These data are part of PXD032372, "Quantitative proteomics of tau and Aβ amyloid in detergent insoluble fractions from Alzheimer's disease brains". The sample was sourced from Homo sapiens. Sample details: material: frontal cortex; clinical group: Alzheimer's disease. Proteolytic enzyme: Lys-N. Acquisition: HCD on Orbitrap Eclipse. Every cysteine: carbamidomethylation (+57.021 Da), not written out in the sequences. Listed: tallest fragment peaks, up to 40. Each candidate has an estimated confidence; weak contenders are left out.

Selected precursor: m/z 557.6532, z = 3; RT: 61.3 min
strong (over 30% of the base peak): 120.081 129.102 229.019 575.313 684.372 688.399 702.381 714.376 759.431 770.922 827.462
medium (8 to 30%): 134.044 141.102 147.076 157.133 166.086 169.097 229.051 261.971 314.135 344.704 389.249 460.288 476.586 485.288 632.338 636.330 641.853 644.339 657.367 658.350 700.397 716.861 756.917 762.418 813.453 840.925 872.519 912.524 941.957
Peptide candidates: {"KLFPDTPLALDANKK": "99%"}
Modifications: none
Formula: C77H127N19O22
Error: -1.5 ppm
Source protein: Interleukin enhancer-binding factor 3 (ILF3, Q12906)
Location: 587-601
Precursor neutral mass: 1669.938 Da
Order not shown by the fragments: K1-F3, P4-T6, N13-K15
Matched peaks: 702.381 -> b6; 129.102 -> y1-H2O; 120.081 -> Imm-F; 759.431 -> y7; 688.399 -> y6; 575.313 -> y5; 684.372 -> b6-H2O; 912.524 -> b8; 344.704 -> y6++; 641.853 -> b12++; 485.288 -> y9++; 872.519 -> y8; 314.135 -> int(PDT); 460.288 -> y4; 389.249 -> b3